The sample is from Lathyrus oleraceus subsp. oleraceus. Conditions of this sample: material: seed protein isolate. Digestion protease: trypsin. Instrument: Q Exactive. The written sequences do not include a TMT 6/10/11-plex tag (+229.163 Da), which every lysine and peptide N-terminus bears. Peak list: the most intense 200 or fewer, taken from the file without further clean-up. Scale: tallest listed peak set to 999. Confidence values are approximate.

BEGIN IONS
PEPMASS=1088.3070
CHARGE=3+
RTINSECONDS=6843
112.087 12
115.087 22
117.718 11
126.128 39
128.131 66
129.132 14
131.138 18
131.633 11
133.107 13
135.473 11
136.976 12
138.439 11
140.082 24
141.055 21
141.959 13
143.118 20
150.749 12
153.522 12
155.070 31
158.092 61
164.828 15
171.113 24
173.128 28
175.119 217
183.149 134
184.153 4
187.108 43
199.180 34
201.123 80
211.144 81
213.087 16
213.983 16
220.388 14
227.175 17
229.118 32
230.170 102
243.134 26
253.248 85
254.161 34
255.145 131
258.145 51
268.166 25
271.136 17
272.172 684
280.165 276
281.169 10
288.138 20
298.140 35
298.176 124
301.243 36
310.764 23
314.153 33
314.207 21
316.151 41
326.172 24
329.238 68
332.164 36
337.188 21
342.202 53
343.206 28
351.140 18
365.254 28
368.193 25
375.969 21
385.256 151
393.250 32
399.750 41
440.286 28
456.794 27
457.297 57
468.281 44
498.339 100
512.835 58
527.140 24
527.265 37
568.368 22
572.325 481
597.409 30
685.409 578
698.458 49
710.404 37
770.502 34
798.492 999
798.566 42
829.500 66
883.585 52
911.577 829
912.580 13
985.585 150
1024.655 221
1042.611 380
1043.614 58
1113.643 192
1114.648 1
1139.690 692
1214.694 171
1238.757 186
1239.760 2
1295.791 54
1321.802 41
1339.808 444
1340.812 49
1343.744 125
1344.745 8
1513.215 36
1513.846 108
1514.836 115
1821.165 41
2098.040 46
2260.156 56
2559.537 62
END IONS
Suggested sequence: VQDLLLLDVTPLSLGLETAGGVMTVLIPR
Probability correct: 99%
Mods: only the fixed ones | Calculated mass: 3261.8825 Da | Share of listed intensity explained: 88% | Bonds covered: 23 of 28 | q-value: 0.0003
Peak annotations:
  112.087 imm. R-NH3
  126.128 reporter
  128.131 reporter
  129.132 reporter
  131.138 reporter
  143.118 int. LG-CO
  158.092 y1-NH3
  171.113 int. LG
  173.128 int. VT-CO
  175.119 y1
  183.149 int. PL-CO
  184.153 int. PL-CO 13C
  199.180 int. LL-CO
  201.123 int. VT
  211.144 int. PL
  227.175 int. LL
  229.118 int. DL
  230.170 intact tag
  243.134 int. LE
  254.161 y2-H2O
  255.145 y2-NH3
  258.145 int. SLG
  272.172 y2
  280.165 int. VTP-H2O
  281.169 int. VTP-H2O 13C
  288.138 int. GVM
  298.140 int. DVT-H2O
  298.176 int. VTP
  301.243 a1
  314.153 int. VMT-H2O
  314.207 int. LSL
  316.151 int. DVT
  329.238 b1
  332.164 int. VMT
  342.202 int. DLL
  343.206 int. DLL 13C
  385.256 y3
  457.297 b2
  468.281 int. PLSLG
  498.339 y4
  572.325 b3
  597.409 y5
  685.409 b4
  698.458 y6
  770.502 a5
  798.492 b5
  829.500 y7
  883.585 a6
  911.577 b6
  912.580 b6 13C
  985.585 y9
  1024.655 b7
  1042.611 y10
  1043.614 y10 13C
  1113.643 y11
  1114.648 y11 13C
  1139.690 b8
  1214.694 y12
  1238.757 b9
  1239.760 b9 13C
  1321.802 b10-H2O
  1339.808 b10
  1340.812 b10 13C
  1343.744 y13
  1344.745 y13 13C
  1513.846 y15
  1514.836 y15 13C